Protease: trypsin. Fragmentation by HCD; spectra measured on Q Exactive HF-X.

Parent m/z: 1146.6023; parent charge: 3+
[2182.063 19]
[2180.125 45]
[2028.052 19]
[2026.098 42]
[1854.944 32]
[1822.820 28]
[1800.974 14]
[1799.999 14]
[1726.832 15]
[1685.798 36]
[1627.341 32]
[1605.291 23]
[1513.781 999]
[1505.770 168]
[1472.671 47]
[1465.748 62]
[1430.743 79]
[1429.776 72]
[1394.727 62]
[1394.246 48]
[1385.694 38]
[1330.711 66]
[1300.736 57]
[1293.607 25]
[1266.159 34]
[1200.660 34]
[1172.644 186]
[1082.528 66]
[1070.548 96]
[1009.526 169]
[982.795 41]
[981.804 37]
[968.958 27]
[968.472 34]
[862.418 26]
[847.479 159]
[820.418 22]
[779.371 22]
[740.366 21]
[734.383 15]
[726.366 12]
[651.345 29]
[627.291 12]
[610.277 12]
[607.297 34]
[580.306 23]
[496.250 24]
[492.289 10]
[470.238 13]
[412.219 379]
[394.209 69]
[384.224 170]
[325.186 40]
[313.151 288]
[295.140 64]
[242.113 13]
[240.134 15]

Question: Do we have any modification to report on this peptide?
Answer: The answer is no.

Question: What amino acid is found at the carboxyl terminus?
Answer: It is arginine (R).

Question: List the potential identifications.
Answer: SPQVPAAQQMLNFPEKNKEKPIDLQNFGLR (confidence 99%)

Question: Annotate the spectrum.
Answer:
mz,ion
1513.781,y26^2
412.219,b4
313.151,b3
1172.644,y10
384.224,a4
847.479,y7
1429.776,y12
394.209,b4-18
295.140,b3-18
1300.736,y11
1394.246,y23^2
2026.098,y17
325.186,internal PQV
1385.694,y23-17^2
1266.159,y21^2
1200.660,y20^2
1627.341,y28^2
651.345,b7
496.250,internal PAAQQ
580.306,b6
240.134,internal PAA
734.383,y6
1799.999,y15
627.291,internal PAAQQM
492.289,y4